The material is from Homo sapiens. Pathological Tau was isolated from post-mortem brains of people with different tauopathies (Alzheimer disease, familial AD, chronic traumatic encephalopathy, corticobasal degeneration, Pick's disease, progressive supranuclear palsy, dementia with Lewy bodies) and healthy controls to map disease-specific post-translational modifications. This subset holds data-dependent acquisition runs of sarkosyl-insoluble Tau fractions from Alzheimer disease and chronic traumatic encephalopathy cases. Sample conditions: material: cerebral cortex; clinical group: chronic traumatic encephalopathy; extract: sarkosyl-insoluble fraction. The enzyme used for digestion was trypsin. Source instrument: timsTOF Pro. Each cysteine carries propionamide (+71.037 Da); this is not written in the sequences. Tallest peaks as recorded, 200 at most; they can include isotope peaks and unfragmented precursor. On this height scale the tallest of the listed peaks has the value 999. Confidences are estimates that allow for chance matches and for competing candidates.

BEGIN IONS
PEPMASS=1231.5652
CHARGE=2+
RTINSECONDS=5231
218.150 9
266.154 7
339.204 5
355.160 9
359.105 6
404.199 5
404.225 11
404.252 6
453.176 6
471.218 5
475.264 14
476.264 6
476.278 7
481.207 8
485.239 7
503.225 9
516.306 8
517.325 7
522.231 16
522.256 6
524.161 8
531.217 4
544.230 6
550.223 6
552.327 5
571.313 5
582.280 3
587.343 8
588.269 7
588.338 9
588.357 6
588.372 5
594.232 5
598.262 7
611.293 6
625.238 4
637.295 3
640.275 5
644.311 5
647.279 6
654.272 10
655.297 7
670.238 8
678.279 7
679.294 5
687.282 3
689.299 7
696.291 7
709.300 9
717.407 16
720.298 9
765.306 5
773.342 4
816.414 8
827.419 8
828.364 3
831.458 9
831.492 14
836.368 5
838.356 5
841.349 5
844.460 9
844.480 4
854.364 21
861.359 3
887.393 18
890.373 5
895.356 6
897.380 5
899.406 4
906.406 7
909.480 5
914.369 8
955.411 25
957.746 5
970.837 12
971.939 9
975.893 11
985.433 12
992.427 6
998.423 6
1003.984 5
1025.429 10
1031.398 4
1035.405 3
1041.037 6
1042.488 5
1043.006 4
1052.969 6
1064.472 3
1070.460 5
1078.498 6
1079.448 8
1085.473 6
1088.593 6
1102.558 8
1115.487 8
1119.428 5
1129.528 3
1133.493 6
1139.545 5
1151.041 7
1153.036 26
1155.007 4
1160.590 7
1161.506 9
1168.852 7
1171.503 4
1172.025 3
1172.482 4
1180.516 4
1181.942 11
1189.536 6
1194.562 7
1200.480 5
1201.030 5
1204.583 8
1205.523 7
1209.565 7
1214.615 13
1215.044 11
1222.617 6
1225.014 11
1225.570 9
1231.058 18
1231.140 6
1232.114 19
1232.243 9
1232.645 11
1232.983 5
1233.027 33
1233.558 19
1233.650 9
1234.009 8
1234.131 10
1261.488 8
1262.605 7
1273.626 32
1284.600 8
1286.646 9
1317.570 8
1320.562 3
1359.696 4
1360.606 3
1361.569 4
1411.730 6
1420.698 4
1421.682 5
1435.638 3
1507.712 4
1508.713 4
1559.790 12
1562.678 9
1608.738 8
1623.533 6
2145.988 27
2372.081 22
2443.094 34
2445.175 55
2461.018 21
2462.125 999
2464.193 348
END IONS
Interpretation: ASASGFADFTSFGNEEQQLAWAK (90%)
Calculated monoisotopic mass: 2461.1186 Da | Error: -1.1 ppm | Explained intensity: 45% | Bond coverage: 11 of 22 | Protein: Isoform 2 of Epidermal growth factor receptor substrate 15-like 1 (EPS15L1, Q9UBC2-2) | Position in protein: 852-874 | Taxon: Homo sapiens | Precursor neutral mass: 2461.116 Da | Residues whose order the peaks leave open: A1-S4, G5-F9, G13-N14, A22-K23
Annotated peaks: 2462.13 p, 1273.63 y11, 2145.99 y19, 955.41 b10, 854.36 b9, 475.26 y4, 404.23 y3, 218.15 y2, 503.23 b6-H2O, 844.46 y7, 1608.74 y14, 1102.56 y9, 689.30 b8-H2O, 588.36 y5, 476.26 y4+i, 571.31 y5-NH3, 836.37 b9-H2O, 1171.50 b12-H2O, 1507.71 y13, 1508.71 y13+i, 1420.70 y12, 1064.47 y19-H2O(2+)